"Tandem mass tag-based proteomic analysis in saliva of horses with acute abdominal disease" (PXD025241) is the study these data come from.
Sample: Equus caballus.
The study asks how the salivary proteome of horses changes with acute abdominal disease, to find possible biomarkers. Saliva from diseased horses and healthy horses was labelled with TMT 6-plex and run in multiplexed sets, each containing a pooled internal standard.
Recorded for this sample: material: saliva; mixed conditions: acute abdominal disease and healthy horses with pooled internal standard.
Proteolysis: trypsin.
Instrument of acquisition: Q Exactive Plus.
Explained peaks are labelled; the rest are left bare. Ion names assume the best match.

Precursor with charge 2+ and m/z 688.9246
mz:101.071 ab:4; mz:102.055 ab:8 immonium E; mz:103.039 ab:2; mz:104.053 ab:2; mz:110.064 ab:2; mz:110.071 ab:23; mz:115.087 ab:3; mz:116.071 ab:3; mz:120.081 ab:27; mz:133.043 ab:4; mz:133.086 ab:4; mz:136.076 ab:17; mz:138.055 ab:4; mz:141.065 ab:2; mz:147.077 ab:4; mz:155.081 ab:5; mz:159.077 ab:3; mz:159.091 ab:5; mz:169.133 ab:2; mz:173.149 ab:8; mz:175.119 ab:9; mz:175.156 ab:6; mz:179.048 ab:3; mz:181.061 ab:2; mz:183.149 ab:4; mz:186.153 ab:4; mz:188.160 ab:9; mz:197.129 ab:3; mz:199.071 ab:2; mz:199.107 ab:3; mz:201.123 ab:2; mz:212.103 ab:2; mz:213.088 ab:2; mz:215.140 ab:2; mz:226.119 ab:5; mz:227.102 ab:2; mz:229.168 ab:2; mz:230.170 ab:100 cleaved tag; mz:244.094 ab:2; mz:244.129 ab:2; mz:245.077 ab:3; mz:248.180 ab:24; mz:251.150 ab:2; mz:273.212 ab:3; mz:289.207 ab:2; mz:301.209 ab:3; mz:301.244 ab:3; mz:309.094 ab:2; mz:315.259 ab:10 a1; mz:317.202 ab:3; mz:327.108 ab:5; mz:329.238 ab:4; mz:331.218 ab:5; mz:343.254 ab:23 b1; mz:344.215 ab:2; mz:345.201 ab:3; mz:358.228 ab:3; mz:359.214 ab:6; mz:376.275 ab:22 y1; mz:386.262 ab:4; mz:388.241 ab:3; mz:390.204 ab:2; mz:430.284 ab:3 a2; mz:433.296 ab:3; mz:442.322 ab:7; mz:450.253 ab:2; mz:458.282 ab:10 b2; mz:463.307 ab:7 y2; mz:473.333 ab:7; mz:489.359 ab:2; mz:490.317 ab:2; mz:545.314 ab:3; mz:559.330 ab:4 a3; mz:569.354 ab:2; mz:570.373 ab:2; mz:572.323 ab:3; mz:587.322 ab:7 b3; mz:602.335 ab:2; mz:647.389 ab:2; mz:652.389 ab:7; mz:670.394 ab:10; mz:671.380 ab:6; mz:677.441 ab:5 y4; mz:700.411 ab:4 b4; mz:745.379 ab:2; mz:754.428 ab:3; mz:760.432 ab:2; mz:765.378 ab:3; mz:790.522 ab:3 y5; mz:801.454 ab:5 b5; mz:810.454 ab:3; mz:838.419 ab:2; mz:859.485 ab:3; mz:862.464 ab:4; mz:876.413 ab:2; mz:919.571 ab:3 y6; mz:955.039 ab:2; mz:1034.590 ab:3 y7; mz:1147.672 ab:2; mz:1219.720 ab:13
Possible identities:
1) (tmt)-LDELTLSK(tmt) (firm, 99%)
Modifications: a TMT 6/10/11-plex tag on the N-terminus and a TMT 6/10/11-plex tag on K8; Elemental formula: C56[13C]8H111N11[15N]2O19; Monoisotopic mass: 1375.8328 Da; Precursor error: +1.3 ppm; Backbone bonds with an ion: 7 of 7; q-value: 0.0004; Neutral mass: 1375.835 Da; Order not fixed by the main ion series: none